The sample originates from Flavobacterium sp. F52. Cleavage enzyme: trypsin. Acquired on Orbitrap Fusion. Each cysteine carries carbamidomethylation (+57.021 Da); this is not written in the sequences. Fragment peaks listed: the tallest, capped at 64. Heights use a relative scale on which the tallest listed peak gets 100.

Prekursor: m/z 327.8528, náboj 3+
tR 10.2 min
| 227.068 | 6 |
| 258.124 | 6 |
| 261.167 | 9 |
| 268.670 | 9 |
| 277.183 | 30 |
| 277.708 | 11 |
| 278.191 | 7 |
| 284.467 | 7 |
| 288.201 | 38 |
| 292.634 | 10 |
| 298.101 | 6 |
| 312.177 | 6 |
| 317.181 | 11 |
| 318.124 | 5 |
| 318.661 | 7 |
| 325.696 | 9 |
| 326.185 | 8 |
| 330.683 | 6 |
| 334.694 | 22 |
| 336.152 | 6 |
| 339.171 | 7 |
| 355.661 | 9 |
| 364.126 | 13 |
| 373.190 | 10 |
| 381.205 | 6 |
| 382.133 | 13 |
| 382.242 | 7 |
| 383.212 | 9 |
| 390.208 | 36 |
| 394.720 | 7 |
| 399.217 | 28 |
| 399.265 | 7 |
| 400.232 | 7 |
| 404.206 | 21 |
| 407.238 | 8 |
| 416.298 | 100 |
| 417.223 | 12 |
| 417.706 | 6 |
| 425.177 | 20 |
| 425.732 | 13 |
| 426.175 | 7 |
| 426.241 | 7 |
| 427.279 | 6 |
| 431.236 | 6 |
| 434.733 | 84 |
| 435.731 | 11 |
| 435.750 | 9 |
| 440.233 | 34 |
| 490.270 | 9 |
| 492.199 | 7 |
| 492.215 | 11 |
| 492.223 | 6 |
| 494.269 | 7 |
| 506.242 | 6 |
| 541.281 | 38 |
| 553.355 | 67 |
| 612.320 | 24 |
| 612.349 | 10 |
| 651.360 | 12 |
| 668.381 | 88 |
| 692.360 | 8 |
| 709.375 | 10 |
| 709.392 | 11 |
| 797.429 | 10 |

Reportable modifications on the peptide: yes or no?
No.

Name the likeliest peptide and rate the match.
1) LAEDHKIR: 0.99

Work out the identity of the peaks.
288.20 -> y2, 416.30 -> y3, 553.36 -> y4, 277.18 -> y4(2+), 668.38 -> y5, 334.69 -> y5(2+), 797.43 -> y6, 399.22 -> y6(2+), 434.73 -> y7(2+), 399.27 -> y3-NH3, 268.67 -> y4-NH3(2+), 651.36 -> y5-NH3, 326.19 -> y5-NH3(2+), 390.21 -> y6-H2O(2+), 425.73 -> y7-H2O(2+), 364.13 -> EDH-H2O internal, 382.13 -> EDH internal, 494.27 -> DHKI internal

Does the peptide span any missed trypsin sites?
No cut occurred after K6, so the count is 1.

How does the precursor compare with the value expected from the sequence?
The calculated m/z is 327.8541, so the error is -3.8 ppm.

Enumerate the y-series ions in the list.
y2, y3, y4, y5, y6 and y7.